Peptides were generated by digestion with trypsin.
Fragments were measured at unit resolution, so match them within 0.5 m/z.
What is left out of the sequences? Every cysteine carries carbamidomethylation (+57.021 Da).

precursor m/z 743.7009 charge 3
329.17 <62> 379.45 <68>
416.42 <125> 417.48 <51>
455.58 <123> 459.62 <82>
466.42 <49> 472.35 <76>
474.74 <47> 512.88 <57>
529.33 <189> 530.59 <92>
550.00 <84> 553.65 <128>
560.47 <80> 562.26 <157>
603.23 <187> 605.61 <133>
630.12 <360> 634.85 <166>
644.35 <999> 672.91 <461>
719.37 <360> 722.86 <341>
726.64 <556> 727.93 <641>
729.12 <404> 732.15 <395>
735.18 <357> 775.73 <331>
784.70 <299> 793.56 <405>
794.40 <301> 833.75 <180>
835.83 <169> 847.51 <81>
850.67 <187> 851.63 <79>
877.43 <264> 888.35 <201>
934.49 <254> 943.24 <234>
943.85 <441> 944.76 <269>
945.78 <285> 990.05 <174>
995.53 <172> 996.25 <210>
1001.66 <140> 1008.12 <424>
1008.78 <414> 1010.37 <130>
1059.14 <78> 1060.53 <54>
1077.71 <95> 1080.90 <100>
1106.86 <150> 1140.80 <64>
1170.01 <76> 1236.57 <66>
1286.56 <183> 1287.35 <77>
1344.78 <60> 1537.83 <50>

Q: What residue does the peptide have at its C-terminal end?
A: Arginine, symbol R.

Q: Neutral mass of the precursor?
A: 2228.081 Da [(m/z − 1.00728) × 3].

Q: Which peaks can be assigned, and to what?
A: y6 2+ = 379.45; y3 = 416.42; y7 2+ = 472.35; y4 = 529.33; b10 2+ = 562.26; b11-H2O 2+ = 634.85; y5 = 644.35; b12-H2O 2+ = 727.93; y11 2+ = 732.15; b13 2+ = 793.56; y13 2+ = 833.75; b14 2+ = 850.67; y14 2+ = 877.43; y15 2+ = 934.49; y7 = 943.85; y7 isotope = 944.76; b9 = 995.53; y16 2+ = 1008.12; b11 = 1286.56; y10-H2O = 1344.78

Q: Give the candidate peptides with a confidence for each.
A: DVM[Oxidation]DSTTTQKYWIDIQLR
Confidence in the match: 99%

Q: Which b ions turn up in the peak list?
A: b9, b10, b11, b13 and b14.